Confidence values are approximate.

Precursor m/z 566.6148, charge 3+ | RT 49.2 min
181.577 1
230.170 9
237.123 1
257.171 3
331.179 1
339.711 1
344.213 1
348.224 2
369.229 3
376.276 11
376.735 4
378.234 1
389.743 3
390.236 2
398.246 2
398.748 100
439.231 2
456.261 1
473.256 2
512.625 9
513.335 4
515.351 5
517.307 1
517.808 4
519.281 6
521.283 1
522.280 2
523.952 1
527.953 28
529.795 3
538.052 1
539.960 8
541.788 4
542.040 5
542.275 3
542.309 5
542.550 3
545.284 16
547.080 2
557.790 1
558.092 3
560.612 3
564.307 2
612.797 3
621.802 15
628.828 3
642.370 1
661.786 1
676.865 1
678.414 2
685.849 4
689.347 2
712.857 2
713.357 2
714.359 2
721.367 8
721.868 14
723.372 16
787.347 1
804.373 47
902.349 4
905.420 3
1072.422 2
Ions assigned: 376.276 -> y(1) | 348.224 -> y(3)^2 | 398.748 -> y(4)^2 | 456.261 -> y(5)^2 | 529.795 -> y(6)^2 | 344.213 -> b(1) | 473.256 -> b(2) | 902.349 -> b(5) | 661.786 -> b(8)^2 | 515.351 -> y(2)-NH3 | 678.414 -> y(3)-NH3 | 339.711 -> y(3)-NH3^2 | 389.743 -> y(4)-H2O^2 | 390.236 -> y(4)-NH3^2 | 521.283 -> y(6)-NH3^2 | 564.307 -> y(7)-H3PO4^2 | 628.828 -> y(8)-H3PO4^2 | 542.275 -> b(3)-H3PO4 | 689.347 -> b(4)-H3PO4 | 804.373 -> b(5)-H3PO4 | 905.420 -> b(6)-H3PO4 | 612.797 -> b(8)-H3PO4^2 | 560.612 -> precursor-H2O^3 | 230.170 -> intact tag
Call: [+229.1629]-NES[+79.9663]FDTYRK[+229.1629]
Probability correct: 90%
Residues whose order the peaks leave open: Y7-R8

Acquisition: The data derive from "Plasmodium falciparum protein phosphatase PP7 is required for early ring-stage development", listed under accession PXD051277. The sample is from Plasmodium falciparum 3D7. The study examines the role of the calcium-dependent phosphatase PP7 in asexual blood-stage Plasmodium falciparum using a rapamycin-inducible DiCre gene disruption line. Schizonts from vehicle (DMSO) and rapamycin-treated PP7-HA:loxP parasites (five replicates each) were pooled into one TMT10plex set for phosphoproteomics, so each run mixes both conditions. Conditions of this sample: strain: 3D7 DiCre PP7-HA:loxP; material: schizonts (saponin-lysed parasite pellet); medium: RPMI 1640 with Albumax II in human erythrocytes; extract: SMOAC phosphopeptide enrichment, basic reversed-phase fractionation; tmt channels: vehicle (DMSO) vs rapamycin-induced PP7 disruption, 5 each; fraction: fraction 4. The enzyme used for digestion was trypsin. Data were collected with CID fragmentation on Orbitrap Eclipse.